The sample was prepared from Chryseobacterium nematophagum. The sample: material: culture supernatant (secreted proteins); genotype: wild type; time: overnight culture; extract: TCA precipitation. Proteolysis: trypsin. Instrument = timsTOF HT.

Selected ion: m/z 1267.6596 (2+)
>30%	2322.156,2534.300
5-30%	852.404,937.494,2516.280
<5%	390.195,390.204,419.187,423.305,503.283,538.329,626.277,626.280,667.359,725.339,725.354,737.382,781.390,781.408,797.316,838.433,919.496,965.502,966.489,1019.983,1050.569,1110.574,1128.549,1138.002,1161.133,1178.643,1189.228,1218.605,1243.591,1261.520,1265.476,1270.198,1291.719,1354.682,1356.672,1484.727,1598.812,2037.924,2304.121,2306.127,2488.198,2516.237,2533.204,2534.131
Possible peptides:
* VIPIDENGVLQLDYLDSFLNEK: 0.99
Chemical formula: C115H180N26O38; Share of listed intensity explained: 81%; Backbone bonds with an ion: 15 of 21; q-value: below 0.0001; Residues whose order the peaks leave open: V1-I2, P3-D5, S17-F18, N20-K22
Peaks accounted for: y3 390.195 | y4 503.283 | b5 538.329 | PIDENG internal 626.277 | b6 667.359 | y6 737.382 | b7 781.408 | b8 838.433 | y7 852.404 | b9-H2O 919.496 | b9 937.494 | y8 965.502 | b10 1050.569 | y9 1128.549 | b11 1178.643 | y10 1243.591 | b12 1291.719 | y11 1356.672 | y12 1484.727 | y20-H2O 2304.121 | y20 2322.156 | p 2534.300